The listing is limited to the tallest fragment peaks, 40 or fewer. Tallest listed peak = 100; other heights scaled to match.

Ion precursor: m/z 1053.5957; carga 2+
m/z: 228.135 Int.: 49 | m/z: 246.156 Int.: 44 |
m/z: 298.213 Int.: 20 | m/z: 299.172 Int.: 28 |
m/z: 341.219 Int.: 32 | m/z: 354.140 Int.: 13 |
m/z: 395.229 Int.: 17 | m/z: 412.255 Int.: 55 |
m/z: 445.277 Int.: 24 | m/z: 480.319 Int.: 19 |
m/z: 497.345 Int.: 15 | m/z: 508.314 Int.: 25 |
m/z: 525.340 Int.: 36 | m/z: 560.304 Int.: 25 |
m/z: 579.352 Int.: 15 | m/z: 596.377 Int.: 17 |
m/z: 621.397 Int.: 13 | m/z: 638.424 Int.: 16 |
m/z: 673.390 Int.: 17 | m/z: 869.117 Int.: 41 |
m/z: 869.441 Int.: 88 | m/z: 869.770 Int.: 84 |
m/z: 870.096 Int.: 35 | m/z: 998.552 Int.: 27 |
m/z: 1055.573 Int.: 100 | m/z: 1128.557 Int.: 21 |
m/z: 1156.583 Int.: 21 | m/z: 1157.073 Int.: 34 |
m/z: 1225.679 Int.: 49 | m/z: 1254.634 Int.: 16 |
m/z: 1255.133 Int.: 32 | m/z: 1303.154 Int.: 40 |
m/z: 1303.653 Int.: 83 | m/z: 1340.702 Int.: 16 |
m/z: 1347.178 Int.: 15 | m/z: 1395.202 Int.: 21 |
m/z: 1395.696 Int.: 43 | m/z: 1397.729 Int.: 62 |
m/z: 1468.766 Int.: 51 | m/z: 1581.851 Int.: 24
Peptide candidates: {"LNIALLAGDGIGPEVIDQAVK": 0.98}
Molecular formula: C94H160N24O30
Theoretical neutral mass: 2105.1732 Da
Precursor mass error: +1.7 ppm
Matched intensity: 51%
Source protein: 3-isopropylmalate dehydrogenase (leuB, A0ABY0UGH7)
Protein positions: 3-23
Neutral mass: 2105.177 Da
Identified fragments:
y10	1055.573
y14	1397.729
b4	412.255
y15	1468.766
b2	228.135
y12	1225.679
b5	525.340
b3	341.219
internal NIA	299.172
y9	998.552
b5-NH3	508.314
y5	560.304
y4	445.277
y16	1581.851
internal IAL	298.213
y6	673.390
b4-NH3	395.229
b6	638.424
y13	1340.702
a5	497.345
b6-NH3	621.397

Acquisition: The sample comes from Maribacter sp. MAR_2009_72. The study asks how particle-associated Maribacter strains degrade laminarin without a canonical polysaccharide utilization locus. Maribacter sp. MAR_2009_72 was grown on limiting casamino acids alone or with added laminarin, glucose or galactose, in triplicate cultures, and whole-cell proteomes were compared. The sample: strain: MAR_2009_72 (DSM 29384); material: cells; medium: HaHa_100V with 0.3 g/L casamino acids; treatment: galactose; dose: 2 g/L; time: harvest at OD600 0.25. Peptides were generated by digestion with trypsin. Acquired on Q Exactive HF with HCD.